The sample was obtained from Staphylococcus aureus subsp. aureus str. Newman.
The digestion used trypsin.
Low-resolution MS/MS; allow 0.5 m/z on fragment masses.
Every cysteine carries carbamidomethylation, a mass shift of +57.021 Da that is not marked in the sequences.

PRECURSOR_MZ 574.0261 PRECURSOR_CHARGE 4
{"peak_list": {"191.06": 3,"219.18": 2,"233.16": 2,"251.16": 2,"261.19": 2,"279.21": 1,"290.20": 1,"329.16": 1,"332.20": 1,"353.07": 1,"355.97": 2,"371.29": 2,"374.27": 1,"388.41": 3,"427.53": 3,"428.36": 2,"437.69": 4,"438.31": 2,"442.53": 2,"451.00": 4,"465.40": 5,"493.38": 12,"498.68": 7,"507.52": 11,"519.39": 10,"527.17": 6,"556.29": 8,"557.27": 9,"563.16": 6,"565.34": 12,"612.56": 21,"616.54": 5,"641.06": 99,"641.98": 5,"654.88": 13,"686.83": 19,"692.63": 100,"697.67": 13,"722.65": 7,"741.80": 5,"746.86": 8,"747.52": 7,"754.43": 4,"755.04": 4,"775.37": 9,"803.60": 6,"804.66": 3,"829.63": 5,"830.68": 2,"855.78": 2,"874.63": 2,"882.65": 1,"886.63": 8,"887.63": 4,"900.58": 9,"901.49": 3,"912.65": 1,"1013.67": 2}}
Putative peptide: AFLDHAMNLGADYVATGHYAR [secure, 99%]
Formula: C102H149N29O30S; Monoisotopic mass: 2292.0746 Da; Precursor error: +0.3 ppm; Bonds covered: 9 of 20; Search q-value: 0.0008; Protein's organism: Staphylococcus aureus; Precursor neutral mass: 2292.075 Da
Fragment annotation: 191.06 (a2) | 219.18 (b2) | 388.41 (y7^2+) | 437.69 (y8^2+) | 507.52 (b9^2+) | 519.39 (y9^2+) | 556.29 (a5) | 612.56 (y11^2+) | 641.06 (y12^2+) | 654.88 (y18^3+) | 692.63 (y19^3+) | 697.67 (y13^2+) | 754.43 (y14^2+) | 775.37 (y7) | 900.58 (b8) | 901.49 (b8 isotope)